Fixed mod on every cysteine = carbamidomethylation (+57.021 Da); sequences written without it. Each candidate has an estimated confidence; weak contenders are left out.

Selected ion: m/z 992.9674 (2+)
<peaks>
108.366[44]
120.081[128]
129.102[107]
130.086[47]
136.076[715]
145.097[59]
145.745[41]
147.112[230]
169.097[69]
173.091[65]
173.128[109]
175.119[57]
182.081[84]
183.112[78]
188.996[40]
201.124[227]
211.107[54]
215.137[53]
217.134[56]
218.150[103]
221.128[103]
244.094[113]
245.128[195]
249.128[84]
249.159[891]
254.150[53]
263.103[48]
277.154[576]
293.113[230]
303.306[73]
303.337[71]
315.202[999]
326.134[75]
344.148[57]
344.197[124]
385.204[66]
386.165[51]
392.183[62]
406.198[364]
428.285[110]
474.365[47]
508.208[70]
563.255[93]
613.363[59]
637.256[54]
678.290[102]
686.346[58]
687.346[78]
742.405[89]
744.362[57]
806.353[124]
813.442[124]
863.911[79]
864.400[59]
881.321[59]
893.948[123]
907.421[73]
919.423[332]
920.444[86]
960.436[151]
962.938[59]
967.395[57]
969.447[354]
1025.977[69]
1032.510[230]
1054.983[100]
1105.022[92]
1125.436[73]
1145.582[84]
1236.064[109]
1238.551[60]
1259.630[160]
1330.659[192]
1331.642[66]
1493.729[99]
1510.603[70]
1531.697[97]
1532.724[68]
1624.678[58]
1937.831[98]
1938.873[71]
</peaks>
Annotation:
- imm F, 120.081
- imm Y, 136.076
- y1, 175.119
- a2, 221.128
- b2, 249.128
- y4, 563.255
- b5-H2O, 637.256
- y5, 678.290
- y6, 806.353
- y7, 919.423
- y8, 1032.510
- y9, 1145.582
- y10, 1259.630
- y11, 1330.659
- y12, 1493.729
ID: TFDQYANLILQDCVER
Confidence in the match: 0.90
Molecular formula: C86H133N23O29S
Calculated mass: 1983.9360 Da
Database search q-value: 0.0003
Order not fixed by the main ion series: T1-F2, D3-Q4, C13-E15

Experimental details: Enzyme used for proteolysis: trypsin. For these spectra the fragmentation method was HCD.